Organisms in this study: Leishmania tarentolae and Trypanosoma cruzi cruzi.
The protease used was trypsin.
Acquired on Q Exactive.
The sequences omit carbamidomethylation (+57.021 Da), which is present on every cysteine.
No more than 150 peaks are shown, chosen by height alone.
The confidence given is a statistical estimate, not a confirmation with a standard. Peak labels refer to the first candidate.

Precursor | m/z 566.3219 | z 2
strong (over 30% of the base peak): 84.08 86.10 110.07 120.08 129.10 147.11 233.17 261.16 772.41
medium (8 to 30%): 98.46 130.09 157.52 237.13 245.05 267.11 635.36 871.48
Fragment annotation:
| m/z | ion |
|---|---|
| 84.08 | immonium K-NH3 |
| 86.10 | immonium L/I |
| 110.07 | immonium H |
| 120.08 | immonium F |
| 129.10 | y1-H2O |
| 130.09 | y1-NH3 |
| 147.11 | y1 |
| 233.17 | a2 |
| 237.13 | int. VH |
| 261.16 | b2 |
| 635.36 | y5 |
| 772.41 | y6 |
| 871.48 | y7 |
Peptide call: FLVHCLSKK
Reliability: near certain, 99%
Alternative assignments: none in contention
PTMs: only the fixed ones; Chemical formula: C52H86N14O12S; Calculated monoisotopic mass: 1130.6270 Da; Bond coverage: 4 of 8; Protein match: Uncharacterized protein (LtaPh_3032500, A0A640KPI4); Location: 363-371; Observed mass: 1130.629 Da; Residues the ladder does not order: F1-L2, C5-K8